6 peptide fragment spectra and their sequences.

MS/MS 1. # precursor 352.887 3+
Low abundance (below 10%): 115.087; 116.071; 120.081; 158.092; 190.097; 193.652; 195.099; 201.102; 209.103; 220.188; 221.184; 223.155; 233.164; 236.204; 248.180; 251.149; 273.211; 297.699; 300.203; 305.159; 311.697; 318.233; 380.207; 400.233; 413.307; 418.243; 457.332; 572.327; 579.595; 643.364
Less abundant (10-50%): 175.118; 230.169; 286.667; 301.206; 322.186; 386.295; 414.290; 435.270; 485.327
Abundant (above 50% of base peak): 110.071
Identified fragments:
- 175.12: y1 +R
- 322.19: y2 +F
- 435.27: y3 +L
- 572.33: y4 +H
- 286.67: y4(2+)
- 643.36: y5 +A
- 301.21: b1 +[+229.1629]-A
- 414.29: b2 +I
- 485.33: b3 +A
- 311.70: b4(2+) +H
- 158.09: y1-NH3
- 305.16: y2-NH3
- 418.24: y3-NH3
- 273.21: a1
- 386.30: a2
- 457.33: a3
- 209.10: int(AH)
- 223.16: int(HL-CO)
- 251.15: int(HL)
- 110.07: H immonium
- 120.08: F immonium
- 230.17: whole tag
Suggested sequence: [+229.1629]-AIAHLFR
Probability correct: 0.99
Alternative assignments: -

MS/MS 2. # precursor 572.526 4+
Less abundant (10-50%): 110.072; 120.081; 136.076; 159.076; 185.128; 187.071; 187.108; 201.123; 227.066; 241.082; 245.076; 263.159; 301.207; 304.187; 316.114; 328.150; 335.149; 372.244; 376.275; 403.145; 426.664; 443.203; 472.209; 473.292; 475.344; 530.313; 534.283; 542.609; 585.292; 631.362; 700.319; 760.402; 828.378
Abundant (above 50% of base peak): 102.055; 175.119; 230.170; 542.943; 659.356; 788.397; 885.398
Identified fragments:
- 175.12: y1 +R
- 335.15: y2 +C[+57.0215]
- 472.21: y3 +H
- 585.29: y4 +L
- 700.32: y5 +D
- 828.38: y7 +GA
- 885.40: y8 +G
- 443.20: y8(2+)
- 301.21: b1 +[+229.1629]-A
- 372.24: b2 +A
- 473.29: b3 +T
- 530.31: b4 +G
- 659.36: b5 +E
- 788.40: b6 +E
- 631.36: a5
- 760.40: a6
- 159.08: int(TG)
- 187.07: int(GE)
- 187.11: int(VS)
- 227.07: int(ED-H2O)
- 245.08: int(ED)
- 316.11: int(GEE)
- 403.15: int(SAED)
- 102.06: E immonium
- 110.07: H immonium
- 230.17: whole tag
Suggested sequence: [+229.1629]-AATGEEVSAEDLGGADLHC[+57.0215]R
Probability correct: 0.99
Alternative assignments: -

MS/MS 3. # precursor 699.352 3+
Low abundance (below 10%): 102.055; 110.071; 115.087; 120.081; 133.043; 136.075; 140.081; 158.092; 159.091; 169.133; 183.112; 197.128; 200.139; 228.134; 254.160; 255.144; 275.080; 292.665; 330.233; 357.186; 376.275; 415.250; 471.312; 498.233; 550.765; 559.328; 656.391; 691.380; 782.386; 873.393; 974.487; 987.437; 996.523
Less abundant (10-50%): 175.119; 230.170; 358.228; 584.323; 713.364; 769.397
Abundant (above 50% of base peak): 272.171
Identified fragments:
- 175.12: y1 +R
- 272.17: y2 +P
- 769.40: y6
- 996.52: y8 +NL
- 358.23: b1 +[+229.1629]-Q
- 584.32: b3 +PE
- 713.36: b4 +E
- 873.39: b5 +C[+57.0215]
- 987.44: b6 +N
- 158.09: y1-NH3
- 254.16: y2-H2O
- 255.14: y2-NH3
- 330.23: a1
- 169.13: int(PV-CO)
- 197.13: int(PV)
- 200.14: int(NL-CO)
- 228.13: int(NL)
- 275.08: int(C[+57.0215]N)
- 498.23: int(PVWD)
- 102.06: E immonium
- 133.04: C(cam) immonium
- 159.09: W immonium
- 230.17: whole tag
Suggested sequence: [+229.1629]-QPEEC[+57.0215]NLNLPVWDPR
Probability correct: 0.99
Alternative assignments: -

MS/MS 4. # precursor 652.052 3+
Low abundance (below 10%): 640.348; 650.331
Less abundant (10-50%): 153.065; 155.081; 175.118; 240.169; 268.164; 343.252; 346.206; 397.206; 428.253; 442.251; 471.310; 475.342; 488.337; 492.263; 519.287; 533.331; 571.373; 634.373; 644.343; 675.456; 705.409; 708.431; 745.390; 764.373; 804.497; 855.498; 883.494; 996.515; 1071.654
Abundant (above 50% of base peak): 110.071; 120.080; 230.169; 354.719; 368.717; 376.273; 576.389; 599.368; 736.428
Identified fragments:
- 376.27: y1 +K[+229.1629]
- 475.34: y2 +V
- 576.39: y3 +T
- 675.46: y4 +V
- 804.50: y5 +E
- 1071.65: y8 +PGI
- 343.25: b1 +[+229.1629]-L
- 471.31: b2 +Q
- 599.37: b3 +Q
- 736.43: b4 +H
- 368.72: b4(2+)
- 883.49: b5 +F
- 442.25: b5(2+)
- 519.29: b7(2+) +PG
- 640.35: b9(2+) +IE
- 571.37: a3
- 708.43: a4
- 855.50: a5
- 155.08: int(PG)
- 268.16: int(PGI)
- 397.21: int(PGIE)
- 110.07: H immonium
- 120.08: F immonium
- 230.17: whole tag
Suggested sequence: [+229.1629]-LQQHFPGIEVTVK[+229.1629]
Probability correct: 0.99
Alternative assignments: -

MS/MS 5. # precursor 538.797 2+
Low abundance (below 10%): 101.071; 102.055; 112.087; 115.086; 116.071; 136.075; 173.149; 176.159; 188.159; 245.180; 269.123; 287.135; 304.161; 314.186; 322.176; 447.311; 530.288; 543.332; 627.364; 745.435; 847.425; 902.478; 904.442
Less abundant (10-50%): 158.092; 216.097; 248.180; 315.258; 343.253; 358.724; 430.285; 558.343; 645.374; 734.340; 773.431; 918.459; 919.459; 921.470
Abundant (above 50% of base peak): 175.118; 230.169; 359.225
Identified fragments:
- 175.12: y1 +R
- 304.16: y2 +E
- 734.34: y6
- 343.25: b1 +[+229.1629]-L
- 430.29: b2 +S
- 558.34: b3 +Q
- 645.37: b4 +S
- 773.43: b5 +Q
- 902.48: b6 +E
- 158.09: y1-NH3
- 287.14: y2-NH3
- 627.36: b4-H2O
- 315.26: a1
- 745.44: a5
- 530.29: precursor-NH3(2+)
- 101.07: Q immonium
- 102.06: E immonium
- 112.09: R-NH3 immonium
- 230.17: whole tag
Suggested sequence: [+229.1629]-LSQSQER
Probability correct: 0.99
Alternative assignments: -

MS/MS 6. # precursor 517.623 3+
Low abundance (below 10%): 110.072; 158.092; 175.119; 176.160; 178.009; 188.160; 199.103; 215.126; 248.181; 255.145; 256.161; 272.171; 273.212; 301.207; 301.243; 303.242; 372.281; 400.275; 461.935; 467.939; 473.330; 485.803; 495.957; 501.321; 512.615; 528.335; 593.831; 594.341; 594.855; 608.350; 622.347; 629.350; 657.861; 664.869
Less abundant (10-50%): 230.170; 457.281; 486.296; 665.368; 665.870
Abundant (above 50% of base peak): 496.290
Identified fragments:
- 175.12: y1 +R
- 272.17: y2 +P
- 301.21: b1 +[+229.1629]-A
- 400.28: b2 +V
- 528.34: b3 +Q
- 158.09: y1-NH3
- 255.15: y2-NH3
- 273.21: a1
- 372.28: a2
- 496.29: precursor-CH4SO(3+)
- 230.17: whole tag
Suggested sequence: [+229.1629]-AVQM[+15.9949]C[+57.0215]SK[+229.1629]PR
Probability correct: 0.90
Alternative assignments: -

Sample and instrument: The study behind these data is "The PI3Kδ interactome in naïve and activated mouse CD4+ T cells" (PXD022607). This one is from Mus musculus. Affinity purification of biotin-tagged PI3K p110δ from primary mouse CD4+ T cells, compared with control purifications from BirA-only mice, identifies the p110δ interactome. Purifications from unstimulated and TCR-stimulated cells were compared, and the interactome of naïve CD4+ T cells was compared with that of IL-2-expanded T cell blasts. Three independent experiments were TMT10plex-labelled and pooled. Conditions of this sample: material: CD4+ T cell blasts; extract: streptavidin affinity purification; mixed: p110δ-AviTag vs control pull-down, unstimulated vs TCR-stimulated. The digesting enzyme was trypsin. Spectra were recorded on Q Exactive Plus using HCD fragmentation.